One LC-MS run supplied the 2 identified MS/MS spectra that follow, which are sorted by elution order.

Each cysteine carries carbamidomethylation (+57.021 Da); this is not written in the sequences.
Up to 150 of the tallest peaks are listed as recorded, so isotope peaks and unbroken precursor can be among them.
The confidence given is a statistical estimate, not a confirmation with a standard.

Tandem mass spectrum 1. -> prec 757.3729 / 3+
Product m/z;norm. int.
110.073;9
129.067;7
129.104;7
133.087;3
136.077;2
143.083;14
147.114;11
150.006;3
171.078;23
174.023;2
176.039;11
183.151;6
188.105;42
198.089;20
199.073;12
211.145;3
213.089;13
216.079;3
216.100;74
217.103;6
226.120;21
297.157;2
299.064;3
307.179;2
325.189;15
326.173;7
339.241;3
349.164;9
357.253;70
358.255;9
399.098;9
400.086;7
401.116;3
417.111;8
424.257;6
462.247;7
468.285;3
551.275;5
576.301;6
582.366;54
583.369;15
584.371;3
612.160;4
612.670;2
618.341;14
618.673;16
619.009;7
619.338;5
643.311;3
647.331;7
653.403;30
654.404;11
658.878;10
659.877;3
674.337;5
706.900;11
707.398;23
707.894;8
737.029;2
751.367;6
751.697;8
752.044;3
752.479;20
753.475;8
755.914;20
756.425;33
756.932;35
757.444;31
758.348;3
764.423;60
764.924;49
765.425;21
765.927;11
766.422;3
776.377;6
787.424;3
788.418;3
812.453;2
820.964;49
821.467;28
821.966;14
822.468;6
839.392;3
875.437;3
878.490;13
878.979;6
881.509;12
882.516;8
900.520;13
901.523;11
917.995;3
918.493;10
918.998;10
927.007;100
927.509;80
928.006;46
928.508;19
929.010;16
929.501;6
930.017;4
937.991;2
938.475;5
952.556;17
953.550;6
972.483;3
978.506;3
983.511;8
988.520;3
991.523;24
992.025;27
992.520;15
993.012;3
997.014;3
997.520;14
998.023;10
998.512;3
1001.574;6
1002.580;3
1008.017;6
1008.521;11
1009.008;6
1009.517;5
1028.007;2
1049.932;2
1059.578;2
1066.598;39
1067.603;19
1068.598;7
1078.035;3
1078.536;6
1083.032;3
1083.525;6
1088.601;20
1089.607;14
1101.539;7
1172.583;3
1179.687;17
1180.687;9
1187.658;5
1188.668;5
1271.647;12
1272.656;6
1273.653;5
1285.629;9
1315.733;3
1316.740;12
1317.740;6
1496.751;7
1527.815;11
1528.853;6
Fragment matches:
mz,ion
147.114,y1 +K
357.253,y3 +PL
582.366,y5 +PQ
653.403,y6 +A
752.479,y7 +V
881.509,y8 +E
952.556,y9 +A
1066.598,y10 +N
1179.687,y11 +L
1316.740,y12 +H
658.878,y12^2+
764.423,y14^2+ +PN
820.964,y15^2+ +L
878.490,y16^2+ +D
927.007,y17^2+ +P
618.341,y17^3+
129.104,y1-H2O
339.241,y3-H2O
468.285,y4-NH3
706.900,y13-H2O^2+
812.453,y15-NH3^2+
917.995,y17-H2O^2+
918.493,y17-NH3^2+
401.116,b3-NH3
129.067,a1
183.151,internal-LP-CO
211.145,internal-LP
213.089,internal-PD
226.120,internal-PQ
297.157,internal-APQ
325.189,internal-LPN
326.173,internal-PDL
349.164,internal-PNH
462.247,internal-LPNH
647.331,internal-PNHLNA
110.073,imm. H
358.255,y3 M+1
583.369,y5 M+1
584.371,y5 M+2
618.673,y17^3+ M+1
619.009,y17^3+ M+2
619.338,y17^3+ M+3
654.404,y6 M+1
764.924,y14^2+ M+1
765.425,y14^2+ M+2
765.927,y14^2+ M+3
821.467,y15^2+ M+1
821.966,y15^2+ M+2
822.468,y15^2+ M+3
882.516,y8 M+1
918.998,y17-NH3^2+ M+1
927.509,y17^2+ M+1
928.006,y17^2+ M+2
928.508,y17^2+ M+3
1067.603,y10 M+1
1068.598,y10 M+2
1180.687,y11 M+1
1317.740,y12 M+1
What it could be:
- [+42.0106]-NTCPDLPNHLNAEVAPQPLK [very likely, 90%]
Monoisotopic mass: 2269.1161 Da
Residues whose order the peaks leave open: N1-C3, P7-N8, P16-Q17, P18-L19

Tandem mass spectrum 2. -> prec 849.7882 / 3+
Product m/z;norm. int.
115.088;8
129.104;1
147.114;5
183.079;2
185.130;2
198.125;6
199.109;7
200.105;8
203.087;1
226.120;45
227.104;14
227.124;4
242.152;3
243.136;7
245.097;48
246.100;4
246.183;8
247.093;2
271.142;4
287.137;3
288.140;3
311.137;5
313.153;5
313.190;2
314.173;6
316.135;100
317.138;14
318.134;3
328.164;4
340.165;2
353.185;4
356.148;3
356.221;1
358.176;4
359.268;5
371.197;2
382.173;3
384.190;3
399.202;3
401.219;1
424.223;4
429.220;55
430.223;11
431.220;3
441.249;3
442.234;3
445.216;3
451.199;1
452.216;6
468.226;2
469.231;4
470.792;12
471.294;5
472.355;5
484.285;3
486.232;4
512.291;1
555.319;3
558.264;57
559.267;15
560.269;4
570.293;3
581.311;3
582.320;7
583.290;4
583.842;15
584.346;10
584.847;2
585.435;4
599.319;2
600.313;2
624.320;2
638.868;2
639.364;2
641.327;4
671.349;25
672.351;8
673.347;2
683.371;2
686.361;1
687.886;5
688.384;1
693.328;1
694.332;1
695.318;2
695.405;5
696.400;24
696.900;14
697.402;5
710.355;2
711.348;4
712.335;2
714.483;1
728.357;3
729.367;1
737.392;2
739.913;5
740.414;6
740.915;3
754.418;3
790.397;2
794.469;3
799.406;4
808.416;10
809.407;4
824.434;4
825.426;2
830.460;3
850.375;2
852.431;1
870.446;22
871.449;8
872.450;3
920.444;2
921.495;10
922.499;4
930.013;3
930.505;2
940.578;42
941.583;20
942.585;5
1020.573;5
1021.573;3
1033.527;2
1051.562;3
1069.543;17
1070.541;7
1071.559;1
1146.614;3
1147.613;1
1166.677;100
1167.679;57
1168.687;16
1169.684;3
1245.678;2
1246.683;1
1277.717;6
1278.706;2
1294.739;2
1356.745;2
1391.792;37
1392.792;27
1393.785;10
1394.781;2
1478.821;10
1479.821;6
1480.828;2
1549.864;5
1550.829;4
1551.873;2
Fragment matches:
mz,ion
147.114,y1 +K
246.183,y2 +V
359.268,y3 +I
472.355,y4 +L
585.435,y5 +L
714.483,y6 +E
940.578,y8 +PE
470.792,y8^2+
1166.677,y10 +PE
583.842,y10^2+
1294.739,y11 +Q
1391.792,y12 +P
696.400,y12^2+
1478.821,y13 +S
739.913,y13^2+
1549.864,y14 +A
245.097,b2 +[+42.0106]-AM
316.135,b3 +A
429.220,b4 +L
558.264,b5 +E
671.349,b6 +L
799.406,b7 +Q
870.446,b8 +A
1069.543,b10 +QA
129.104,y1-H2O
1277.717,y11-NH3
638.868,y11-H2O^2+
687.886,y12-NH3^2+
830.460,y15-H2O^2+
930.013,y17-H2O^2+
1051.562,y19-NH3^2+
852.431,b8-H2O
288.140,a3
185.130,internal-AL
198.125,internal-PQ-CO
199.109,internal-PE-CO
200.105,internal-QA
203.087,internal-MA
226.120,internal-PQ
227.104,internal-PE
242.152,internal-LQ
243.136,internal-LE
271.142,internal-AQA
287.137,internal-QAS
313.153,internal-SPQ
313.190,internal-LQA
314.173,internal-ALE
328.164,internal-QAQ
353.185,internal-ELQ-H2O
356.148,internal-EPE
356.221,internal-LEL
358.176,internal-AQAS
371.197,internal-ELQ
384.190,internal-QASP
399.202,internal-QAQA
441.249,internal-LQAQ
442.234,internal-ELQA
445.216,internal-MALE
452.216,internal-PQPE
469.231,internal-PEEL
582.320,internal-PEELL
695.405,internal-PEELLI
227.124,internal-PQ M+1
246.100,b2 M+1
317.138,b3 M+1
430.223,b4 M+1
471.294,y8^2+ M+1
559.267,b5 M+1
560.269,b5 M+2
584.346,y10^2+ M+1
584.847,y10^2+ M+2
639.364,y11-H2O^2+ M+1
672.351,b6 M+1
688.384,y12-NH3^2+ M+1
696.900,y12^2+ M+1
697.402,y12^2+ M+2
740.414,y13^2+ M+1
740.915,y13^2+ M+2
871.449,b8 M+1
872.450,b8 M+2
941.583,y8 M+1
942.585,y8 M+2
1070.541,b10 M+1
1167.679,y10 M+1
1168.687,y10 M+2
1169.684,y10 M+3
1392.792,y12 M+1
1393.785,y12 M+2
1394.781,y12 M+3
1479.821,y13 M+1
1480.828,y13 M+2
What it could be:
- [+42.0106]-AMALELQAQASPQPEPEELLIVK [near certain, 99%]
Monoisotopic mass: 2546.3302 Da
Residues whose order the peaks leave open: A1-M2, P14-E15, P16-E17

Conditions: Taxonomy: Homo sapiens. Digestion protease: trypsin. Acquired with HCD fragmentation.